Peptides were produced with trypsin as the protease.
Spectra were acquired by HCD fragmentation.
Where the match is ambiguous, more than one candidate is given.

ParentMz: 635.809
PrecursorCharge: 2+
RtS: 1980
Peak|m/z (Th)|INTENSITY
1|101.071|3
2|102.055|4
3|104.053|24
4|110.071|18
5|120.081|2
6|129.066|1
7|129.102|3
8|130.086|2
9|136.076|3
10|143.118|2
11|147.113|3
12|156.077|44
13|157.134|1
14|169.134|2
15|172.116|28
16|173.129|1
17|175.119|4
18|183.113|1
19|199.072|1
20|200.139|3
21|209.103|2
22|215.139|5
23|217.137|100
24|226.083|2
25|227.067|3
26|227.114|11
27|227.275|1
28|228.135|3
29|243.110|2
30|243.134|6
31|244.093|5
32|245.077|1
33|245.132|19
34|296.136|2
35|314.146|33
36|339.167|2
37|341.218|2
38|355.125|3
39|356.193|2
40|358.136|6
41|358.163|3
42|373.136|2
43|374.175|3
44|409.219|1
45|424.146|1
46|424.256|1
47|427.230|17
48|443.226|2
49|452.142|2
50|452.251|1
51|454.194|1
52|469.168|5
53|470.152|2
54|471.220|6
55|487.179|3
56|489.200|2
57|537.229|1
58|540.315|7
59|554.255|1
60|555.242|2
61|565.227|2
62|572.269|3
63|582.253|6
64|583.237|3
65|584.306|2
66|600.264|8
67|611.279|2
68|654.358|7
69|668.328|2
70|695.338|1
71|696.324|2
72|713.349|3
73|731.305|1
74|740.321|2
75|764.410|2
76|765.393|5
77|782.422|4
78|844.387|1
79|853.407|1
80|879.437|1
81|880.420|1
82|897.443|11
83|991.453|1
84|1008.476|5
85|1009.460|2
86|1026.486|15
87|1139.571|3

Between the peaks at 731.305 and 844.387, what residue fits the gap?
gap=113.082; residue=leucine or isoleucine (L/I); residue mass=113.084

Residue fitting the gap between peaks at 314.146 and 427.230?
The match is leucine or isoleucine (L/I): gap 113.084, residue mass 113.084.

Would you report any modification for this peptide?
No, none.

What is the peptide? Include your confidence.
- MLEDQNLISAH (confident)

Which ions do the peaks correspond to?
imm(Q) (101.071), imm(E) (102.055), imm(M) (104.053), imm(H) (110.071), y1 (156.077), internal NL-28 (200.139), y2-18 (209.103), internal LE-28 (215.139), a2 (217.137), internal ED-18 (227.067), y2 (227.114), internal NL (228.135), internal QN (243.110), internal LE (243.134), internal DQ (244.093), internal ED (245.077), b2 (245.132), y3-18 (296.136), y3 (314.146), internal NLI (341.218), internal EDQ-18 (355.125), internal QNL (356.193), internal DQN (358.136), internal LED (358.163), internal EDQ (373.136), b3 (374.175), y4-18 (409.219), y4 (427.230), internal DQNL (471.220), internal EDQN (487.179), b4 (489.200), y5 (540.315), y6 (654.358), b6 (731.305), y7-18 (764.410), y7-17 (765.393), y7 (782.422), b7 (844.387), y8-18 (879.437), y8-17 (880.420), y8 (897.443), y9-18 (1008.476), y9-17 (1009.460), y9 (1026.486), y10 (1139.571)

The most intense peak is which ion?
That peak, m/z 217.137, is a2: the first 2 residues (ML), charge 1+, minus CO.